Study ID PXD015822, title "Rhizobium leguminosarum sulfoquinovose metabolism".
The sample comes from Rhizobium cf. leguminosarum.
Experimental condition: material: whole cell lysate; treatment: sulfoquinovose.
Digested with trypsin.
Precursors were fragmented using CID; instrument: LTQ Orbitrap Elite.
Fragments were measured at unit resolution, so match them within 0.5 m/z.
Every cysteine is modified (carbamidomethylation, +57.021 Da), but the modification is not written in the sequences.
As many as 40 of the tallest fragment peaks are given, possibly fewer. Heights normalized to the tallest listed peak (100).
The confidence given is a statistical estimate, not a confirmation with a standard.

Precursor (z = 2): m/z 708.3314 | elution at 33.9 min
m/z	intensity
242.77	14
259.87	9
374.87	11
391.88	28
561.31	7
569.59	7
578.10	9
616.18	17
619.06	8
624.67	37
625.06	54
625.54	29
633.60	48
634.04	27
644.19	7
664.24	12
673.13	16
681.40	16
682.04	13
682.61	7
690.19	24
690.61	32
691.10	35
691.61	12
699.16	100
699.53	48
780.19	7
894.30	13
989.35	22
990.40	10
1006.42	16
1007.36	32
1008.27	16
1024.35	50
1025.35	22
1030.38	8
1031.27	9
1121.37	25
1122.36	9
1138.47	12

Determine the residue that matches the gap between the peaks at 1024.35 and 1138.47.
A difference of 114.12 is observed; it matches asparagine (N), residue mass 114.04.

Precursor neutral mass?
Taking the proton mass 1.00728 off the m/z and then multiplying by 2 gives 1414.648 Da.

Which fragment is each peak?
y7 at 780.19 | y9 +LH at 1030.38 | y12++ +AAD at 644.19 | b10 at 1024.35 | b11 +N at 1138.47 | b11++ at 569.59 | b12++ +Q at 634.04 | b9-NH3 at 894.30 | b10-H2O at 1006.42 | precursor-H2O++ at 699.16 | b10 isotope at 1025.35

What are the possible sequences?
QAADLHSSTINQM - 99%

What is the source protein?
GntR family transcriptional regulator (A4U53_35450, A0A179BA39, Rhizobium leguminosarum), residues 273 to 285 (not unique: other genes encoding it, 19).

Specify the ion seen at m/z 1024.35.
m/z 1024.35 is b10: the first 10 residues (QAADLHSSTI), charge 1+.